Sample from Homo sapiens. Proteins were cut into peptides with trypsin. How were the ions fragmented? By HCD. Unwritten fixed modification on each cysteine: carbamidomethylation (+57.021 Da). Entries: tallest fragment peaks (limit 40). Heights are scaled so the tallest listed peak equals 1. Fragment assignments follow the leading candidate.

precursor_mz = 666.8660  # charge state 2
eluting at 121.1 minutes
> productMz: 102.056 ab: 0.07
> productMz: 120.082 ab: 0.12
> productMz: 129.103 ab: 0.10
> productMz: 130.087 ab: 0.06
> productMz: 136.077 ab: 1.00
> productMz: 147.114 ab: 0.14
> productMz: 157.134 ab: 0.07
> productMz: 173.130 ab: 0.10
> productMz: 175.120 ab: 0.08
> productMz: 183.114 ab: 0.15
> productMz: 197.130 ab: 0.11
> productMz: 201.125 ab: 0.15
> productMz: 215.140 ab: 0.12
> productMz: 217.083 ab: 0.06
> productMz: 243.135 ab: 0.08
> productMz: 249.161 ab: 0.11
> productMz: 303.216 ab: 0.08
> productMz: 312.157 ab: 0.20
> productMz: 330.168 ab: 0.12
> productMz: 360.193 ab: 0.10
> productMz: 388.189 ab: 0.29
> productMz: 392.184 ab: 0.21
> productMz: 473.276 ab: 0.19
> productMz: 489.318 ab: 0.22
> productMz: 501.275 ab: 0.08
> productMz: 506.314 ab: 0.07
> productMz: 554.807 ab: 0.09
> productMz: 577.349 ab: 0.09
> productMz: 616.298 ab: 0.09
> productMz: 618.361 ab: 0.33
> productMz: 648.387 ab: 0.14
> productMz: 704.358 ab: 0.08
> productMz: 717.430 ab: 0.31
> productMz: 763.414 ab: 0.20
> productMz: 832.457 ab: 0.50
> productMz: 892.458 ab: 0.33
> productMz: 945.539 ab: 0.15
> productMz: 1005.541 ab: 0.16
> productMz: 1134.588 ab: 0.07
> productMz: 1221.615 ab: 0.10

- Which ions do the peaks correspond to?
  147.114: y1
303.216: y2
489.318: y4
618.361: y5
717.430: y6
832.457: y7
945.539: y8
473.276: y8++
554.807: y9++
388.189: b3
501.275: b4
616.298: b5
129.103: y1-H2O
130.087: y1-NH3
197.130: a2
360.193: a3
217.083: int ES
392.184: int YLD
102.056: imm(E)
136.077: imm(Y)

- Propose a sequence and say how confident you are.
  (pyro)-QLYLDVESVRK, 99%

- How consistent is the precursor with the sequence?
  The m/z calculates to 666.8615, so the error is +6.7 ppm.

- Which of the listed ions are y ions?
  y1, y2, y4, y5, y6, y7, y8 and y9.

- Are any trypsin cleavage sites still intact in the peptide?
  1: after R10.

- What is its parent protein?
  ELMO domain-containing protein 2 (ELMOD2, Q8IZ81), residues 107 to 117.